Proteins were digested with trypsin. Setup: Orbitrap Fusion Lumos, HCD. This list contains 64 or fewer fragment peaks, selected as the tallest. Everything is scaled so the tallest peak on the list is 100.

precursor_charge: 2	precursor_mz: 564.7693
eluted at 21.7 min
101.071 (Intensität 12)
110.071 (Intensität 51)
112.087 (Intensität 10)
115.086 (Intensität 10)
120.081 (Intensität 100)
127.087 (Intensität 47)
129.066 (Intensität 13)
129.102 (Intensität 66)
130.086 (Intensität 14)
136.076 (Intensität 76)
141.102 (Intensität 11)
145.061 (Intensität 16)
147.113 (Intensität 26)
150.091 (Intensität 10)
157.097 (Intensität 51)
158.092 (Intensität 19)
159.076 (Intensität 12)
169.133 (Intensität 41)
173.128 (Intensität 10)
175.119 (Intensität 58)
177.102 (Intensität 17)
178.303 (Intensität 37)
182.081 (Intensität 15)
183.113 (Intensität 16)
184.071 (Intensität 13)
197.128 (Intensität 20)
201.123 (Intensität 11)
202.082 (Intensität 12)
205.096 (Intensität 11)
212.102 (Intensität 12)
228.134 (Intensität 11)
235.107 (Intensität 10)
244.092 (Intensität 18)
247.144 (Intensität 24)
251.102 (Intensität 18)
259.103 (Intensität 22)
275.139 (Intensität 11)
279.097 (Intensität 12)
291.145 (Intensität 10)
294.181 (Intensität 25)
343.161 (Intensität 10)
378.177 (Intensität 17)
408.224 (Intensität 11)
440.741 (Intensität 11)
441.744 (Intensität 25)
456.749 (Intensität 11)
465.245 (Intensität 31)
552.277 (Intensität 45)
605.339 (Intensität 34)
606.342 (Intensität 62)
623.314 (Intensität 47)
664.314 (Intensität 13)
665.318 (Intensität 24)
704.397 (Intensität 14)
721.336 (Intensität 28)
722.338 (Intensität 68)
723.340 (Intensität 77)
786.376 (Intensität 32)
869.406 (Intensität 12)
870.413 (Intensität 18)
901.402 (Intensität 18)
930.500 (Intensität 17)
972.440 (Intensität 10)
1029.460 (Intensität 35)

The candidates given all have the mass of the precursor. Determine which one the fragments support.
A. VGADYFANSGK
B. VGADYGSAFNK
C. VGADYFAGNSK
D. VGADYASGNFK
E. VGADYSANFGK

D: VGADYASGNFK. Count of matched b and y ions: 9 for A, 10 for B, 9 for C, 13 for D and 10 for E.

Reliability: 0.99
Peak labels:
ion	m/z
Imm-F	120.081
a2	129.102
y1-NH3	130.086
Imm-Y	136.076
y1	147.113
b2	157.097
b3	228.134
internal-GAD	244.092
internal-SGN	259.103
y2	294.181
b4	343.161
y3	408.224
y4	465.245
y5	552.277
y6	623.314
y7	786.376
y8	901.402
y9	972.440
y10	1029.460